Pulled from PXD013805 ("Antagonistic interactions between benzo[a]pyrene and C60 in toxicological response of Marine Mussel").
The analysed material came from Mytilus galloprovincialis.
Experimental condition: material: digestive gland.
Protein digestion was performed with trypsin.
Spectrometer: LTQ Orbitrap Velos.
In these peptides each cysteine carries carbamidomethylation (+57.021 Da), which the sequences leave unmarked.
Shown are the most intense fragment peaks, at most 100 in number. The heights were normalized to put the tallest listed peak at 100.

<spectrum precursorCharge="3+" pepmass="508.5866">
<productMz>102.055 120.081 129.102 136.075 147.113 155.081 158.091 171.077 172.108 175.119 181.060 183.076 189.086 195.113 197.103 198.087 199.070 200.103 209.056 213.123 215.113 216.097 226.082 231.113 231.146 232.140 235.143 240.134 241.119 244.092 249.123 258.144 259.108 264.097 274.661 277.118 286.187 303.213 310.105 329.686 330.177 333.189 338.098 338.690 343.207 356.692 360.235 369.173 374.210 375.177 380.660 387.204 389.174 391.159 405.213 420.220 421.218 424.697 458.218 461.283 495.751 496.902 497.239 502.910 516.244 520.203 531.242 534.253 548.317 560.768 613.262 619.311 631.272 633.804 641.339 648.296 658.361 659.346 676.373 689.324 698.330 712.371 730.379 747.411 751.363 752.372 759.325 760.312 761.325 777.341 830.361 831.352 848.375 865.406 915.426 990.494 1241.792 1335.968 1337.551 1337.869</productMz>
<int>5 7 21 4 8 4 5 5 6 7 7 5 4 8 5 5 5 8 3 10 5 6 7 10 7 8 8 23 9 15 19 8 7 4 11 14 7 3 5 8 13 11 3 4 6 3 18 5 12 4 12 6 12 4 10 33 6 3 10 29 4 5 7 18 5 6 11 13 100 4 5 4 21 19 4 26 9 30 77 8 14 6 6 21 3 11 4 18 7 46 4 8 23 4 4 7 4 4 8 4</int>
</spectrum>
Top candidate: KEFENEAQSTGRK
Reliability: 0.99
Other candidates: n/a
Monoisotopic mass: 1522.7376 Da; Precursor error: +0.3 ppm; Matched intensity: 75%; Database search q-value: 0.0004; Protein: Chitinase (MGAL_10B011219, A0A8B6E560); Position in protein: 427-439; Taxon: Mytilus galloprovincialis; Residues whose order the peaks leave open: none
Annotation: 147.113 y1; 303.213 y2; 360.235 y3; 461.283 y4; 231.146 y4²⁺; 548.317 y5; 274.661 y5²⁺; 676.373 y6; 338.690 y6²⁺; 747.411 y7; 374.210 y7²⁺; 990.494 y9; 495.751 y9²⁺; 633.804 y11²⁺; 698.330 y12²⁺; 258.144 b2; 405.213 b3; 534.253 b4; 648.296 b5; 777.341 b6; 389.174 b6²⁺; 848.375 b7; 424.697 b7²⁺; 689.324 b12²⁺; 129.102 y1-H2O; 286.187 y2-NH3; 343.207 y3-NH3; 172.108 y3-NH3²⁺; 658.361 y6-H2O; 659.346 y6-NH3; 329.686 y6-H2O²⁺; 330.177 y6-NH3²⁺; 730.379 y7-NH3; 240.134 b2-H2O; 241.119 b2-NH3; 387.204 b3-H2O; 516.244 b4-H2O; 631.272 b5-NH3; 759.325 b6-H2O; 760.312 b6-NH3; 380.660 b6-NH3²⁺; 830.361 b7-H2O; 831.352 b7-NH3; 502.910 prec-NH3³⁺; 171.077 int. ST-H2O; 189.086 int. ST; 198.087 int. QS-H2O; 200.103 int. AQ; 216.097 int. QS; 226.082 int. EN-H2O; 244.092 int. EN; 249.123 int. EF-CO; 259.108 int. EF-H2O; 277.118 int. EF; 391.159 int. FEN; 520.203 int. EFEN; 102.055 imm E; 120.081 imm F